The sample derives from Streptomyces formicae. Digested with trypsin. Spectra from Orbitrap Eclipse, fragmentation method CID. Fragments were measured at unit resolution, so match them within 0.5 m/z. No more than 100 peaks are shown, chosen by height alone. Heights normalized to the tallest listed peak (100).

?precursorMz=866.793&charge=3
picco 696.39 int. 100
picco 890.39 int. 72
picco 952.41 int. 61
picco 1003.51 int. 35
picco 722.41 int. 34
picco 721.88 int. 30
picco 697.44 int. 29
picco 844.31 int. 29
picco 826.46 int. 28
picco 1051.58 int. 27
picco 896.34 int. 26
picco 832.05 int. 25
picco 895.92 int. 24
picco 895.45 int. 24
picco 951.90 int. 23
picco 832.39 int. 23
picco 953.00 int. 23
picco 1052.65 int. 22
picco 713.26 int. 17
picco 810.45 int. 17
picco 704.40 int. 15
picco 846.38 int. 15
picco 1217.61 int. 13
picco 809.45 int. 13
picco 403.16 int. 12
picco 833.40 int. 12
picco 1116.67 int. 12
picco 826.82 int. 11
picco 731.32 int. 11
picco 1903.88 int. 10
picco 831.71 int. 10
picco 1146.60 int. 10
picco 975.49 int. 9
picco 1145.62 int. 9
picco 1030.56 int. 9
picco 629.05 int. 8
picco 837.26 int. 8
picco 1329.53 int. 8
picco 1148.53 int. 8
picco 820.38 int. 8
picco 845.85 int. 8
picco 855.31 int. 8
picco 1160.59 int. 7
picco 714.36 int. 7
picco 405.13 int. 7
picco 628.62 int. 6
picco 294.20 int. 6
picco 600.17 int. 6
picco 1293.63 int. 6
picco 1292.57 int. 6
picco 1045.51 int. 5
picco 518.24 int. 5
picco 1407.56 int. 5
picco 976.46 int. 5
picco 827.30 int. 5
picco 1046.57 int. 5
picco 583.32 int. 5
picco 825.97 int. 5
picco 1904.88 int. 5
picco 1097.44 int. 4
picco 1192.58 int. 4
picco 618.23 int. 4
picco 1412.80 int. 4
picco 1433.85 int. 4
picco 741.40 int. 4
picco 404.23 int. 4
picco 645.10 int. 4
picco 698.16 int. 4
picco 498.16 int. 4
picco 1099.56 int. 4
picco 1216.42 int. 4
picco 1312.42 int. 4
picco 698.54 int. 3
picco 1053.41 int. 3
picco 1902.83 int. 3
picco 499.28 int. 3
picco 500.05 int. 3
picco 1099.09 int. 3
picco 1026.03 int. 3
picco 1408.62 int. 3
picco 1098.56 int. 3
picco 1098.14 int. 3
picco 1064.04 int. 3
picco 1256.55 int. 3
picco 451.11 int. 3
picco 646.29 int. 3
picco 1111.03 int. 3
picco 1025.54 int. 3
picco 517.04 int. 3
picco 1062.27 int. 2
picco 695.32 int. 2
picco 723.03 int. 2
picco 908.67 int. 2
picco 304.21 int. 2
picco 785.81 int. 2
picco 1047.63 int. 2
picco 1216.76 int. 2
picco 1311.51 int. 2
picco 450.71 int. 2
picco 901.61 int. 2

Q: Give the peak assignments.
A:
y2 +ER 304.21
y3 +V 403.16
y6 +PPV 696.39
y7 +L 809.45
y8 +V 908.67
b6 975.49
b8 +AV 1145.62
b9 +M(+15.99) 1292.57
b10 +D 1407.56
b10^2 704.40
b12^2 +PD 810.45
b13^2 +A 846.38
b14^2 +V 895.92
b15 +L 1902.83
b15^2 952.41
b19^2 1148.53
y8-H2O 890.39
b5-H2O 844.31
y3 iso1 404.23
y6 iso1 697.44
b6 iso1 976.46
b9 iso1 1293.63
b10 iso1 1408.62

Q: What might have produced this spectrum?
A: (+304.21)-DIAEEIAVM(+15.99)DPDAVLPPVVER
P(correct): 99%
Other candidates: n/a

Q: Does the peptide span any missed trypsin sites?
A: There are none.